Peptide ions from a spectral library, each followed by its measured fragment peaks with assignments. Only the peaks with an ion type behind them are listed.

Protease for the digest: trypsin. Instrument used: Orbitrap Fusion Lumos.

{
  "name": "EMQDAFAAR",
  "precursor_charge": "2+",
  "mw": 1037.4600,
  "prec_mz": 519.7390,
  "data": {"120.081": [0.159, "imm F"], "175.120": [0.213, "y1"], "233.097": [0.401, "a2"], "243.081": [0.225, "b2-H2O"], "246.157": [0.191, "y2"], "317.195": [0.511, "y3"], "371.141": [0.252, "b3-H2O"], "380.693": [0.258, "y7-H2O++"], "464.264": [0.556, "y4"], "486.168": [0.228, "b4-H2O"], "535.302": [0.660, "y5"], "650.327": [1.000, "y6"], "760.374": [0.074, "y7-H2O"], "761.361": [0.342, "y7-NH3"], "778.387": [0.733, "y7"]}
}
Estimated confidence: 0.99

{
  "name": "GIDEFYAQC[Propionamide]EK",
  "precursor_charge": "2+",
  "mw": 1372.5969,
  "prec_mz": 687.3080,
  "data": {"120.081": [0.167, "imm F"], "129.103": [0.240, "y1-H2O"], "136.075": [0.104, "imm Y"], "143.118": [1.000, "a2"], "171.113": [0.338, "b2"], "286.141": [0.329, "b3"], "363.167": [0.104, "internal YAQ"], "392.147": [0.121, "internal DEF"], "450.205": [0.454, "y3"], "560.254": [0.150, "y4-H2O"], "561.238": [0.272, "y4-NH3"], "578.263": [0.203, "y4"], "649.304": [0.573, "y5"], "812.369": [0.704, "y6"], "959.436": [0.414, "y7"], "1088.482": [0.193, "y8"], "1203.513": [0.304, "y9"]}
}
Estimated confidence: 0.99